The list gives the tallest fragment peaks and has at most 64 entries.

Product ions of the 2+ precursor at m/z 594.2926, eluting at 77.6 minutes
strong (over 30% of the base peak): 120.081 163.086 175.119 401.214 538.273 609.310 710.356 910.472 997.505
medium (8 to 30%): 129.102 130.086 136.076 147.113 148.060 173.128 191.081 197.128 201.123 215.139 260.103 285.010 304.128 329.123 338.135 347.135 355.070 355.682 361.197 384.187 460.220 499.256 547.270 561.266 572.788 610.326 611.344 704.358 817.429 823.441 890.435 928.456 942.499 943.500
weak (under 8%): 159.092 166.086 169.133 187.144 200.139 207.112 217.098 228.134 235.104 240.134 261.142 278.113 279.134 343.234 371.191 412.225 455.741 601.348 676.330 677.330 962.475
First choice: [Carbamyl]-FSSITAHPER (prob. 0.99)
Mods: carbamylation on the N-terminus; Molecular formula: C51H78N16O17; Theoretical neutral mass: 1186.5731 Da; Mass error: -2.1 ppm; Species: Homo sapiens
Peaks accounted for:
- 120.081: F immonium
- 163.086: a1
- 173.128: internal SI-CO
- 175.119: y1
- 187.144: internal IT-CO
- 191.081: b1
- 197.128: internal IT-H2O
- 201.123: internal SI
- 215.139: internal IT
- 260.103: b2-H2O
- 278.113: b2
- 347.135: b3-H2O
- 355.682: y6 2+
- 384.187: y3-NH3
- 401.214: y3
- 412.225: y7 2+
- 455.741: y8 2+
- 460.220: b4-H2O
- 499.256: y9 2+
- 538.273: y4
- 561.266: b5-H2O
- 609.310: y5
- 710.356: y6
- 823.441: y7
- 910.472: y8
- 997.505: y9

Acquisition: The sample under study is from Homo sapiens. The sample was digested using trypsin. Fragmentation method: HCD.